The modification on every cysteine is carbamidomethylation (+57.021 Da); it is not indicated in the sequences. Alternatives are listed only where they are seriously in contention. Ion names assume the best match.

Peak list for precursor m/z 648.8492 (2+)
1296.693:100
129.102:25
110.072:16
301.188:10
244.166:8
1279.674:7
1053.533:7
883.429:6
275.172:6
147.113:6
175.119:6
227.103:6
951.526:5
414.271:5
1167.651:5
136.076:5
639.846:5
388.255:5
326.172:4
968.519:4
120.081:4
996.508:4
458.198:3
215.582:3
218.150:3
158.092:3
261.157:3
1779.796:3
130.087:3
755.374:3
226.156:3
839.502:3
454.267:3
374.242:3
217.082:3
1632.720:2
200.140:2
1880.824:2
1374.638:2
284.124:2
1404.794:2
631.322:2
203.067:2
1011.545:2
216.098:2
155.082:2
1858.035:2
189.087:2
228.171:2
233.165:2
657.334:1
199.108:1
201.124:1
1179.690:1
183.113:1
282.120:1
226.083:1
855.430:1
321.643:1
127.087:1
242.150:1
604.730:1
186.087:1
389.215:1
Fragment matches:
y1 147.113
y2 244.166
y3 301.188
y4 414.271
y8 839.502
y10 1011.545
y11 1167.651
b4 458.198
b6^2 321.643
b7 755.374
b8 883.429
b9 996.508
b10 1053.533
y1-H2O 129.102
y1-NH3 130.087
y2-H2O 226.156
a8 855.430
a9 968.519
parent-H2O^2 639.846
parent 1296.693
Shortlist:
  ERGDSPLQLGPK (0.99)
Modified residues: none
Elemental formula: C55H93N17O19
Calculated mass: 1295.6834 Da
Precursor mass error: +0.4 ppm
Share of listed intensity explained: 61%
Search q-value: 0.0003
Protein: MPBQ/MBSQ family SAM-binding methyltransferase profile domain-containing protein (LOC100837610, I1IGE7)
Organism: Brachypodium distachyon
Order taken from the database: G3-D4, S5-P6

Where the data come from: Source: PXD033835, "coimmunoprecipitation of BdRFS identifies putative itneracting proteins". The sample was sourced from Brachypodium distachyon. Experimental condition: material: leaf; health: healthy; extract: co-immunoprecipitation eluate, in-gel trypsin digest. Enzymatic digestion was performed using trypsin. Mass spectrometer used: Q Exactive HF. Processing: isotope clusters collapsed and converted to charge 1; other peaks left as measured.